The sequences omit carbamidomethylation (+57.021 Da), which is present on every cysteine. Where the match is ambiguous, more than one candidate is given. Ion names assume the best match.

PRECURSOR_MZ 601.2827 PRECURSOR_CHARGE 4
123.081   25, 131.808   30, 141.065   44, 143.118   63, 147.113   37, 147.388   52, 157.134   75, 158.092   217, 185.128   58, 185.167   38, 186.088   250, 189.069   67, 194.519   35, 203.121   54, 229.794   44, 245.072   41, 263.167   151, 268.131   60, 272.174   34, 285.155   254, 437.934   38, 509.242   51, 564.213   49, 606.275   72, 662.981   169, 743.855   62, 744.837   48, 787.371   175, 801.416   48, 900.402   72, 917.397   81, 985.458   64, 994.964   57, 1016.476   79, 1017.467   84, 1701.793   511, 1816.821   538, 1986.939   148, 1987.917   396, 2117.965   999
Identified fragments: [(272.174, "y_2 +PR"), (263.167, "y_4++ +PR"), (743.855, "y_13++"), (787.371, "y_14++ +S"), (1701.793, "y_16 +GA"), (1816.821, "y_17 +D"), (606.275, "y_17+++"), (1986.939, "y_19 +GL"), (662.981, "y_19+++"), (2117.965, "y_20 +M"), (186.088, "b_2 +NA"), (285.155, "b_3 +V"), (900.402, "y_17-NH3++"), (268.131, "b_3-NH3"), (158.092, "a_2"), (189.069, "int MG")]
Plausible peptides:
* NAVMGLDGASSASSDRNDEPRPR	0.90
PTMs: none; Chemical formula: C94H156N34O38S; Error: -1.0 ppm; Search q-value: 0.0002; Taxon: Trichoplusia ni; Measured neutral mass: 2401.102 Da

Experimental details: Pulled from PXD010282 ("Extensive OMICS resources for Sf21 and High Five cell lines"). Species listed for the study: Spodoptera frugiperda and Trichoplusia ni. Sample conditions: strain: High Five; material: cells; extract: tryptic peptides, high pH reversed-phase prefractionated; method: MaxQuant Andromeda peak list, HCD FTMS. Protease used: trypsin. Processing: isotope clusters collapsed and converted to charge 1; other peaks left as measured.